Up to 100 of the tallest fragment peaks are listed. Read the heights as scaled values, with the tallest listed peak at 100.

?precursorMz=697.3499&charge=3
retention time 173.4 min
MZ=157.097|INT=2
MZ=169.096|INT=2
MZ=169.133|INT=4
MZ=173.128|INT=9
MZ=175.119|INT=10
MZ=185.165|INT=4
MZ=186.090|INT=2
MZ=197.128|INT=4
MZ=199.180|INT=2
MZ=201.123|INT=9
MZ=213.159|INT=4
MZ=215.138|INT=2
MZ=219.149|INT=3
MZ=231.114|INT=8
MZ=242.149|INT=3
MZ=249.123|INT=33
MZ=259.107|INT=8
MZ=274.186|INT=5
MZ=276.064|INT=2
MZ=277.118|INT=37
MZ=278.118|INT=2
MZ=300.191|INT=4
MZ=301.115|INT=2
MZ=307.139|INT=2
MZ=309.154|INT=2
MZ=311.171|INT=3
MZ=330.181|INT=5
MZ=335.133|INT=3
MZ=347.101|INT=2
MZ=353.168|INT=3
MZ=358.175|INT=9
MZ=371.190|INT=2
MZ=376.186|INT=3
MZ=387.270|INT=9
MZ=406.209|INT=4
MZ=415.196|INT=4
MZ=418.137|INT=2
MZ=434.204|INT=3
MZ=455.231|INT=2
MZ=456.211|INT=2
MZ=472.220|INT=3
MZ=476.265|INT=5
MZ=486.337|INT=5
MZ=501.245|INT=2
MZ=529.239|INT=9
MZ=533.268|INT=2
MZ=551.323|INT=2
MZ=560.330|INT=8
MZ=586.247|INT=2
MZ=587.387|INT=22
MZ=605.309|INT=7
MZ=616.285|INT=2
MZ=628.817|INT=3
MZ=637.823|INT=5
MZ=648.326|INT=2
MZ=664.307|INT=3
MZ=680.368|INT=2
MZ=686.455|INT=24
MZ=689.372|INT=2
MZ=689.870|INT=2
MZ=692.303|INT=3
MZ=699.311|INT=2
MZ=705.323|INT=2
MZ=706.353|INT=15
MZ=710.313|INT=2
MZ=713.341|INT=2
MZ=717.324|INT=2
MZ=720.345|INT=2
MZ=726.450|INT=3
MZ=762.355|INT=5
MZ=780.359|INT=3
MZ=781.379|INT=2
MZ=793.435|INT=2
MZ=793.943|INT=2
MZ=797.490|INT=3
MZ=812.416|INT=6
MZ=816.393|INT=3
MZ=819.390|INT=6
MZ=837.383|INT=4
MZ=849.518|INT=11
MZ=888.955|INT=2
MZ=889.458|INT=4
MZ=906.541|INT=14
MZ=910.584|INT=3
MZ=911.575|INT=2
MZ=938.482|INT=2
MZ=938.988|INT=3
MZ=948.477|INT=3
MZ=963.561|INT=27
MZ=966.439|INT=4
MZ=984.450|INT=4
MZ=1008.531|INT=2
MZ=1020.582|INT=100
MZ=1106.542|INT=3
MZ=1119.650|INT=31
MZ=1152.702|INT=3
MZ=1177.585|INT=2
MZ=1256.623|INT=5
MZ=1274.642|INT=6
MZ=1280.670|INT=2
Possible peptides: {"SLVAAC[Carbamidomethyl]DVPAGTEITEAMVR": "99%"}
Formula: C87H148N24O31S2; Theoretical neutral mass: 2089.0184 Da; Intensity explained: 16%; Backbone bonds with an ion: 12 of 19; Precursor neutral mass: 2089.028 Da; Order taken from the database: S1-L2, A4-D7, G11-T12, E13-I14, A17-M18
Peak assignments:
mz,ion
175.12,y1
274.19,y2
476.27,y4
605.31,y5
706.35,y6
948.48,y8
1106.54,y10
1177.59,y11
1274.64,y12
637.82,y12(2+)
201.12,b2
300.19,b3
717.32,b7
816.39,b8
1256.62,y12-18
628.82,y12-18(2+)
699.31,b7-18
173.13,a2
Probable second peptide in the scan: LQEILAPEIIVR/2 at m/z 697.42, with b2 242.15, b3 371.19, y3 387.27, y6 726.45, y7 797.49, y10 1152.70

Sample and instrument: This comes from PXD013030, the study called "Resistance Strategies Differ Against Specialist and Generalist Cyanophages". Recorded for this sample: organism: Synechococcus; treatment: cyanophage infection. The digest was prepared with trypsin. Setup: Q Exactive, HCD.